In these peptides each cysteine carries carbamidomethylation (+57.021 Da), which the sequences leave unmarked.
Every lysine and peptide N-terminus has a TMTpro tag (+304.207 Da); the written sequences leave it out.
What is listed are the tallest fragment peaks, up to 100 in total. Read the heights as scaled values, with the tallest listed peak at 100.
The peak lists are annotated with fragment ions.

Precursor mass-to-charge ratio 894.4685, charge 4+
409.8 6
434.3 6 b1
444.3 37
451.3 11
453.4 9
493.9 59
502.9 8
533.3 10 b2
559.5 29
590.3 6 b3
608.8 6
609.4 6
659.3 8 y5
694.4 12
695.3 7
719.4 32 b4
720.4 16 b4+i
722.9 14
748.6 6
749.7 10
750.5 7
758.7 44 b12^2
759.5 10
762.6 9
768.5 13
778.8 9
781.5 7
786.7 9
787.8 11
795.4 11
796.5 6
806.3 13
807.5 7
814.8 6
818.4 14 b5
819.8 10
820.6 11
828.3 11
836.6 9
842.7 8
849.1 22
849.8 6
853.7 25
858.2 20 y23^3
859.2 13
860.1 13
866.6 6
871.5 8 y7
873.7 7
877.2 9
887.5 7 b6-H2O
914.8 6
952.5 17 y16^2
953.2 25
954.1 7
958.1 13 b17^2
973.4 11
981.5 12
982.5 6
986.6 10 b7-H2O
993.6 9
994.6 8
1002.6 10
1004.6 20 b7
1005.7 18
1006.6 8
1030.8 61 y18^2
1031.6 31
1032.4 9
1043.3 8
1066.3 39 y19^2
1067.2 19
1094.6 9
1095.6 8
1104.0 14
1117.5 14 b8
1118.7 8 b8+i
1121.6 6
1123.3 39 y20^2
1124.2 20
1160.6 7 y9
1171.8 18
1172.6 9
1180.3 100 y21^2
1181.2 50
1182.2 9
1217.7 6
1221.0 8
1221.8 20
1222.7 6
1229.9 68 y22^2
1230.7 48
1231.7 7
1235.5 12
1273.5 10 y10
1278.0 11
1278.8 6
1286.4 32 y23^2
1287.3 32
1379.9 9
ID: EVGEVSVLVNNAGVVSGHHLLECPDELIER
Conf.: 99%
Mods: only the fixed ones
Molecular formula: C148[13C]7H253N41[15N]2O51S
Share of listed intensity explained: 38%
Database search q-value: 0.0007
Organism: Homo sapiens
Neutral mass: 3573.845 Da
Residues the ladder does not order: S6-V7, G13-V14, V15-G17, H18-L20, E22-C23, P24-D25, E26-R30

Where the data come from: The biological material was derived from Homo sapiens. Sample conditions: material: retina (macular punch inferior to fovea); mixed in multiplex: post-mortem interval 12 h and 18 h, 7 donors; fraction: high pH fraction 22% acetonitrile. Digestion enzyme: trypsin. The fragmentation method was CID, and the measurements were made on Orbitrap Eclipse. Fragment m/z values are accurate only to about 0.5.